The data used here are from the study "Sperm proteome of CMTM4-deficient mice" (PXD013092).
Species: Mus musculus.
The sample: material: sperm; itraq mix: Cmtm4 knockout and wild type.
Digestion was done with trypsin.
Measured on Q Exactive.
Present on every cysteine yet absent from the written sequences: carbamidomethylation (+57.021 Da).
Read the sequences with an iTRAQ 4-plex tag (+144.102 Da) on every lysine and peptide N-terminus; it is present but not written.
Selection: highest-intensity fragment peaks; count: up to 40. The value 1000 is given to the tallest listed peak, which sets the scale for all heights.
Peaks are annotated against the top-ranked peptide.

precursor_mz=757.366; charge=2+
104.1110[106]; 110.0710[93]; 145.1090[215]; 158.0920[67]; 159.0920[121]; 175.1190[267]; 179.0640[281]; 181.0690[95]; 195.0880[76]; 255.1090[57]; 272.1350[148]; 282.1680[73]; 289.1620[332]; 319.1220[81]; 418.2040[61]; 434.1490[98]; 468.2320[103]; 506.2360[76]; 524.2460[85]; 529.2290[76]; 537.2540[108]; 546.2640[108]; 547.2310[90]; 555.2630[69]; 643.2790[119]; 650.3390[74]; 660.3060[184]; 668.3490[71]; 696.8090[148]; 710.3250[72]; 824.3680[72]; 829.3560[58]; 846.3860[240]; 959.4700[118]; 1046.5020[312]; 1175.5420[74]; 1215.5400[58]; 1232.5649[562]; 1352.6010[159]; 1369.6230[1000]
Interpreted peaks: y10 = 1232.5649 | y2 = 289.1620 | y8 = 1046.5020 | y1 = 175.1190 | y6 = 846.3860 | whole tag = 145.1090 | y5 = 660.3060 | y2-NH3 = 272.1350 | Imm-W = 159.0920 | y5-NH3 = 643.2790 | y7 = 959.4700 | y4 = 546.2640 | b4-H2O = 537.2540 | b3 = 468.2320 | Imm-H = 110.0710 | b5-H2O = 650.3390 | y9 = 1175.5420 | b1 = 282.1680 | b5 = 668.3490 | b4 = 555.2630 | y1-NH3 = 158.0920 | y3 = 418.2040 | y6-NH3 = 829.3560 | y10-NH3 = 1215.5400
Leading candidate: HGESLWNQENR - secure, 99%
Modified residues: only the fixed ones
Molecular formula: C61[13C]3H96N21[15N]O21
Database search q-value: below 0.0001
Protein: Phosphoglycerate mutase 2 (Pgam2, O70250)
Observed mass: 1512.717 Da